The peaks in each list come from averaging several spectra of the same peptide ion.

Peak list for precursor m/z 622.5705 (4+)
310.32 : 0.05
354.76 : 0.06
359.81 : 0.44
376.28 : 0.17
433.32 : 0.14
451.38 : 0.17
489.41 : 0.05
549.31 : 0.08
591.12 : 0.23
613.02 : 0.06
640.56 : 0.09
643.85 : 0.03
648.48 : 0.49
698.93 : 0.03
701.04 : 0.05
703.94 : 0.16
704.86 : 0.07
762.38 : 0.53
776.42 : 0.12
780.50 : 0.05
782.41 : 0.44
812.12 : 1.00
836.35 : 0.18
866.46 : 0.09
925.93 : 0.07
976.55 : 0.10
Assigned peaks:
- 376.28: b1
- 433.32: b5²⁺
- 591.12: y10²⁺
- 648.48: y11²⁺
- 703.94: b10²⁺ or y12-H2O²⁺
- 762.38: y13²⁺
- 776.42: b11-H2O²⁺
- 812.12: y14²⁺
- 925.93: y16²⁺
- 976.55: y17²⁺
Suggested sequence: [+304.2054]-AC[+57.0215]TVEVVEDVYGAIDHIHR
Est. probability: 0.90
Other possibilities: none in contention
PTMs: an iTRAQ 8-plex tag on the N-terminus and carbamidomethylation on C2 | Share of listed intensity explained: 61% | Cleavages seen: 7 of 18

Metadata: Sample: Arabidopsis thaliana. Ion dissociation was performed by CID. The fragment scans are low resolution (about ±0.5 m/z).